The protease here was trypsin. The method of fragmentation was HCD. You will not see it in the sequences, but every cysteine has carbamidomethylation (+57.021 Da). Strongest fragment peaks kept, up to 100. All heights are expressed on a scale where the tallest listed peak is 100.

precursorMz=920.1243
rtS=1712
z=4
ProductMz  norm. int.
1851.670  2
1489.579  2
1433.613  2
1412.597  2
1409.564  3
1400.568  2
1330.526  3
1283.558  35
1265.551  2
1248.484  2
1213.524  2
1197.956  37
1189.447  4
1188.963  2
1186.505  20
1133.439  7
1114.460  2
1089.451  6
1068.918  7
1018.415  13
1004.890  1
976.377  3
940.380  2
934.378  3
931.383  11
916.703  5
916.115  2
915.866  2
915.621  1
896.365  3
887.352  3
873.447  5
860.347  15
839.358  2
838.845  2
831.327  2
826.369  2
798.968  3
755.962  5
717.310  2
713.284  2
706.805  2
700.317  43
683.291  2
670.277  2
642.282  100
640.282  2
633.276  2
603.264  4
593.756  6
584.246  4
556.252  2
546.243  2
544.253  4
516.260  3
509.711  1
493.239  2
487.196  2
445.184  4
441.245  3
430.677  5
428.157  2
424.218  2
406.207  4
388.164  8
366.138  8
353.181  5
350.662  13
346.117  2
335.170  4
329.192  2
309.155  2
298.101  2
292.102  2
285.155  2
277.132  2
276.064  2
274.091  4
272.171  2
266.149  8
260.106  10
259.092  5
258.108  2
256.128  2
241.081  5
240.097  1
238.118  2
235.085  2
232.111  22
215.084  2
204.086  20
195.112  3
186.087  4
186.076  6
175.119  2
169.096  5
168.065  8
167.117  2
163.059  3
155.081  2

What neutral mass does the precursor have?
3676.468 Da; that is (m/z − 1.00728) times 4.

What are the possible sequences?
CVQGVCLCHVGYGGEDCGQEEPPASACPGGCGPR (99%)

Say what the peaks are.
- 155.081: internal PG
- 167.117: internal PP-CO
- 169.096: internal PA
- 175.119: y1+
- 186.087: internal QG
- 195.112: internal PP
- 232.111: a2+
- 238.118: internal PAS-H2O
- 240.097: internal QE-H2O
- 241.081: internal EE-H2O
- 256.128: internal PAS
- 258.108: internal QE
- 259.092: internal EE
- 260.106: b2+
- 266.149: internal PPA
- 272.171: y2+
- 276.064: internal DC
- 285.155: internal VQG
- 329.192: y3+
- 346.117: internal CGQ
- 350.662: y7++
- 353.181: internal PPAS
- 388.164: b3+
- 424.218: internal PPASA
- 428.157: b4-NH3+
- 430.677: y8++
- 445.184: b4+
- 487.196: internal PASAC
- 509.711: y10++
- 516.260: a5+
- 544.253: b5+
- 546.243: y5+
- 584.246: internal PPASAC
- 593.756: y12++
- 603.264: y6+
- 633.276: y13-H2O++
- 642.282: y13++
- 683.291: y7-NH3+
- 700.317: y7+
- 706.805: y14++
- 717.310: b12++
- 838.845: b15++
- 860.347: y8+
- 887.352: b16-H2O++
- 896.365: b16++
- 915.621: precursor-H2O++++
- 915.866: precursor-NH3++++
- 916.115: precursor-NH3++++ M+1
- 931.383: y9+
- 976.377: b17++
- 1004.890: b18++
- 1018.415: y10+
- 1068.918: b19++
- 1089.451: y11+
- 1114.460: b9+
- 1133.439: b20++
- 1186.505: y12+
- 1188.963: b21-H2O++
- 1189.447: b21-NH3++
- 1197.956: b21++
- 1213.524: b10+
- 1265.551: y13-H2O+
- 1283.558: y13+
- 1330.526: b24++
- 1400.568: b26-H2O++
- 1409.564: b26++
- 1412.597: y14+
- 1433.613: b12+
- 1489.579: b27++

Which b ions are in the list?
b2, b3, b4, b5, b9, b10, b12, b15, b16, b17, b18, b19, b20, b21, b24, b26 and b27.

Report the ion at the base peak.
The signal at m/z 642.282 is annotated y13++: the last 13 residues (PPASACPGGCGPR), charge 2+.

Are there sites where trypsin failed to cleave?
None present.